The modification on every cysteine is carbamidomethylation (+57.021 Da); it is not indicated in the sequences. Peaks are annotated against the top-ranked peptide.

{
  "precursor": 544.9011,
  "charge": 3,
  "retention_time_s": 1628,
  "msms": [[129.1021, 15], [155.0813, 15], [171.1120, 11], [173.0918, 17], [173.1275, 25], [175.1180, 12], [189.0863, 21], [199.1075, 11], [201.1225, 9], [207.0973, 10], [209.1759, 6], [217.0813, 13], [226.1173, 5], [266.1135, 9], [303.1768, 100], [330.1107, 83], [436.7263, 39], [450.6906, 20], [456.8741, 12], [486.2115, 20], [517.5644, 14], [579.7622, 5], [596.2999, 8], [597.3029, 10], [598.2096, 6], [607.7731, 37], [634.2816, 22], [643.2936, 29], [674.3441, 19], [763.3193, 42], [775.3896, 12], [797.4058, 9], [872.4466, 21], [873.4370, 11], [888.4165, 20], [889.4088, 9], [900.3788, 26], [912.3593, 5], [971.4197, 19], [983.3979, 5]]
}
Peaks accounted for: y1 +R 175.1180; y2 +Q 303.1768; y5 +ESD 634.2816; y6 +E 763.3193; y7 +H 900.3788; y7^2 450.6906; y8 +A 971.4197; y8^2 486.2115; y11^2 +GSV 607.7731; y12^2 +A 643.2936; b3-H2O 330.1107; a2 173.0918; int VA 171.1120; int ES-CO 189.0863; int ES 217.0813
Best hit: EAM(+15.99)AGSVAHEESDQR - almost certain
PTMs: oxidation on M3; Elemental formula: C63H101N21O28S; Monoisotopic mass: 1631.6846 Da; Backbone bonds with an ion: 8 of 14; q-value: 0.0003; Precursor neutral mass: 1631.681 Da; Order taken from the database: E1-M3, G5-V7, E11-D13

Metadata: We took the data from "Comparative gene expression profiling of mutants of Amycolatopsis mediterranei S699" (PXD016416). The sample was sourced from Amycolatopsis mediterranei S699. Experimental condition: material: cells. Enzyme: trypsin. The instrument in this experiment was Q Exactive.